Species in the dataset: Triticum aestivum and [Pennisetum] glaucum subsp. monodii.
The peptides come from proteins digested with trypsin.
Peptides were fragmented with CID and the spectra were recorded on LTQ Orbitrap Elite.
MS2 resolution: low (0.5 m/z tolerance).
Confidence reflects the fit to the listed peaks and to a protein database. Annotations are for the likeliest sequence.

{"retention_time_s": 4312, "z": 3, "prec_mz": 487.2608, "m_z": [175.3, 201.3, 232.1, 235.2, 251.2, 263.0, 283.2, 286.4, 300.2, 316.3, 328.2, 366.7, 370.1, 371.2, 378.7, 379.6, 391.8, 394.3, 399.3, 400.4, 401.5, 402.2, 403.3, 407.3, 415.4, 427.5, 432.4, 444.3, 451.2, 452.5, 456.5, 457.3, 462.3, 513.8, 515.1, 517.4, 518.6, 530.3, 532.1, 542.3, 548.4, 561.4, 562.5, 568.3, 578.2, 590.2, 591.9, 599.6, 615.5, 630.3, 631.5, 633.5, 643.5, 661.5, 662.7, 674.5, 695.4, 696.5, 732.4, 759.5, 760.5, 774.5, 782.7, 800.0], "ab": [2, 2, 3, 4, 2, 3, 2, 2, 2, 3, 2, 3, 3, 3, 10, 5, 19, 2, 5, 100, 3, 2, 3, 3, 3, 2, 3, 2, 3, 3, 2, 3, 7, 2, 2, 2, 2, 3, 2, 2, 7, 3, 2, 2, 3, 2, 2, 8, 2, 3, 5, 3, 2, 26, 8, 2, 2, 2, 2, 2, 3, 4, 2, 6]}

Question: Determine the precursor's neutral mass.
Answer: The value is 1458.761 Da, the product of (m/z − 1.00728) and 3.

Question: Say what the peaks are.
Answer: 400.4 -> y7++, 403.3 -> y3, 517.4 -> y4, 530.3 -> b5-H2O, 548.4 -> b5, 599.6 -> y11++, 631.5 -> y5, 661.5 -> b6

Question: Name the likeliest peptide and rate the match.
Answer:
#1 YVDIGIPANNK[Carbamyl]GR (0.90)